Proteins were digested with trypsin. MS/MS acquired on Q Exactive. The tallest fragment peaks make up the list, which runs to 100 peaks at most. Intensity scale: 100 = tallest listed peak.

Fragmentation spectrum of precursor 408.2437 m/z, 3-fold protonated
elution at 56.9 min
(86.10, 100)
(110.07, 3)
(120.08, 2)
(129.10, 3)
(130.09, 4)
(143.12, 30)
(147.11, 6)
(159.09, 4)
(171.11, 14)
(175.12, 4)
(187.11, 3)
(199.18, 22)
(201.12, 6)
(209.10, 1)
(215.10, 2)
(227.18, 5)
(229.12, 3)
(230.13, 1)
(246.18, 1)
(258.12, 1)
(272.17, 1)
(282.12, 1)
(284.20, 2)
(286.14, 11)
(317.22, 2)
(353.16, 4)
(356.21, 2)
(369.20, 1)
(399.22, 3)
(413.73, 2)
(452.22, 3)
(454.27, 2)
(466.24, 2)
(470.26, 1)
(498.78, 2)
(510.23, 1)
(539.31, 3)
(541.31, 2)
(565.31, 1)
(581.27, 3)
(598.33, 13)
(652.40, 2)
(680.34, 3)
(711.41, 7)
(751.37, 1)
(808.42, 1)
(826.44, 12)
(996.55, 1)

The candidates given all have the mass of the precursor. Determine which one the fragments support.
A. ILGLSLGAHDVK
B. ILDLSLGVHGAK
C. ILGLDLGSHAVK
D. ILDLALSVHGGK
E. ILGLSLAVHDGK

Choice C, ILGLDLGSHAVK. Matched b and y ions by option: 9 for A, 4 for B, 15 for C, 4 for D and 8 for E.

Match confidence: high, 99%
Annotation: 86.10 [Imm-L/I] | 110.07 [Imm-H] | 129.10 [y1-H2O] | 130.09 [y1-NH3] | 143.12 [LG-CO internal] | 147.11 [y1] | 171.11 [LG internal] | 199.18 [a2] | 201.12 [LD-CO internal] | 209.10 [HA internal] | 227.18 [b2] | 229.12 [LD internal] | 246.18 [y2] | 282.12 [GSH internal] | 284.20 [b3] | 286.14 [GLD internal] | 317.22 [y3] | 353.16 [GSHA internal] | 356.21 [y7^2+] | 399.22 [LGLD internal] | 413.73 [y8^2+] | 454.27 [y4] | 470.26 [y9^2+] | 498.78 [y10^2+] | 541.31 [y5] | 598.33 [y6] | 711.41 [y7] | 808.42 [y8-H2O] | 826.44 [y8] | 996.55 [y10]